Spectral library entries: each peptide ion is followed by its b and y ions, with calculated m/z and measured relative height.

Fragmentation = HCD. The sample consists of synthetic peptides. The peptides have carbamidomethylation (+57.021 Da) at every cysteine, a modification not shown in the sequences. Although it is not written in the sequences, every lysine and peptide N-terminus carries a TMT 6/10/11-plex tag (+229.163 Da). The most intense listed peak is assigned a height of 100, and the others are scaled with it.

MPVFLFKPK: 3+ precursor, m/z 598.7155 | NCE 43
* 361.211:71 b1
* 376.276:19 y1
* 415.797:6 y3++
* 458.263:6 b2
* 473.328:100 y2
* 489.331:8 y4++
* 545.873:6 y5++
* 557.332:13 b3
* 619.407:12 y6++
* 661.409:5 b7++
* 668.941:4 y7++
* 704.400:12 b4
* 717.468:17 y8++
* 817.484:8 b5
* 830.586:5 y3
* 964.553:3 b6
* 977.655:6 y4
* 1090.739:3 y5
* 1237.807:3 y6

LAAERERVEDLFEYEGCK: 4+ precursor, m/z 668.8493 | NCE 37
* 268.657:9 y2++
* 297.168:3 y3++
* 343.254:9 b1
* 352.543:3 b7+++
* 376.276:63 y1
* 385.740:3 b5++
* 414.291:3 b2
* 428.580:6 b9+++
* 450.261:1 b6++
* 466.923:98 b10+++
* 485.328:1 b3
* 504.617:15 b11+++
* 528.312:3 b7++
* 536.306:24 y2
* 553.640:24 b12+++
* 593.328:100 y3
* 596.654:73 b13+++
* 614.371:4 b4
* 642.367:15 b9++
* 651.009:21 b14+++
* 694.023:25 b15+++
* 699.881:45 b10++
* 713.030:6 b16+++
* 722.370:43 y4
* 756.423:15 b11++
* 829.957:10 b12++
* 885.434:21 y5
* 894.478:52 b13++
* 976.010:6 b14++
* 1014.476:7 y6
* 1040.531:4 b15++
* 1069.042:3 b16++
* 1274.629:3 y8

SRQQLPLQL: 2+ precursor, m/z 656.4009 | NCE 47
* 132.102:21 y1
* 260.160:12 y2
* 317.202:11 b1
* 365.214:100 b4++
* 373.245:2 y3
* 421.756:36 b5++
* 470.282:68 b6++
* 473.303:38 b2
* 526.824:8 b7++
* 590.854:2 b8++
* 601.362:46 b3
* 729.421:44 b4
* 842.505:15 b5
* 939.557:5 b6
* 1052.641:6 b7

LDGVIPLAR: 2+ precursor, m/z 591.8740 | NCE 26
* 175.119:62 y1
* 246.156:4 y2
* 343.254:30 b1
* 456.293:16 y4
* 458.281:92 b2
* 515.303:6 b3
* 569.377:11 y5
* 614.371:26 b4
* 668.445:5 y6
* 725.467:100 y7
* 727.455:90 b5
* 840.494:38 y8
* 937.592:17 b7
* 1008.629:32 b8

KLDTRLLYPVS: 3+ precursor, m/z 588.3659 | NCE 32
* 106.050:8 y1
* 294.218:8 b1++
* 302.171:31 y3
* 350.760:3 b2++
* 408.273:72 b3++
* 465.234:6 y4
* 536.848:8 b5++
* 593.390:8 b6++
* 649.932:39 b7++
* 731.463:100 b8++
* 779.990:6 b9++
* 815.539:19 b3
* 829.524:11 b10++
* 948.551:22 y8

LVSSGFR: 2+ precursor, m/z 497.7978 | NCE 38
* 175.119:100 y1
* 322.187:5 y2
* 343.254:52 b1
* 379.209:5 y3
* 442.323:34 b2
* 466.241:7 y4
* 529.355:21 b3
* 553.273:23 y5
* 616.387:23 b4
* 652.341:52 y6
* 673.408:90 b5
* 820.477:28 b6

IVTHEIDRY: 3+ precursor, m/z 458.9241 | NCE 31
* 182.081:1 y1
* 338.182:20 y2
* 340.718:25 b4++
* 343.254:26 b1
* 405.240:24 b5++
* 416.701:18 y6++
* 442.323:46 b2
* 461.782:1 b6++
* 467.225:4 y7++
* 516.759:1 y8++
* 519.295:5 b7++
* 543.370:96 b3
* 566.293:58 y4
* 680.429:5 b4
* 695.336:100 y5
* 809.472:2 b5
* 832.395:15 y6
* 933.442:5 y7
* 1032.511:2 y8

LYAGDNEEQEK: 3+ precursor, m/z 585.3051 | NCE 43
* 376.276:98 y1
* 505.318:69 y2
* 506.318:100 b2
* 577.355:12 b3
* 633.377:47 y3
* 634.376:30 b4
* 749.403:27 b5
* 762.419:29 y4
* 863.446:5 b6
* 891.462:5 y5

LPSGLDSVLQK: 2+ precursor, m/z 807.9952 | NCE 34
* 343.254:100 b1
* 376.276:40 y1
* 440.307:3 b2
* 504.334:33 y2
* 527.339:4 b3
* 584.361:6 b4
* 617.418:39 y3
* 636.872:6 y10++
* 697.445:5 b5
* 716.487:7 y4
* 803.519:36 y5
* 812.472:22 b6
* 899.504:11 b7
* 918.546:12 y6
* 998.572:12 b8
* 1031.630:5 y7
* 1088.651:8 y8
* 1111.656:8 b9
* 1175.683:9 y9
* 1239.715:5 b10
* 1272.736:72 y10

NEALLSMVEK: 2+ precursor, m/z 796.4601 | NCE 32
* 344.213:29 b1
* 376.276:100 y1
* 473.256:43 b2
* 505.318:29 y2
* 544.293:43 b3
* 604.387:29 y3
* 657.377:57 b4
* 735.427:14 y4
* 770.461:43 b5
* 822.459:57 y5
* 857.493:29 b6
* 935.543:43 y6
* 988.534:14 b7
* 1048.627:14 y7
* 1087.602:29 b8
* 1119.665:29 y8
* 1216.645:29 b9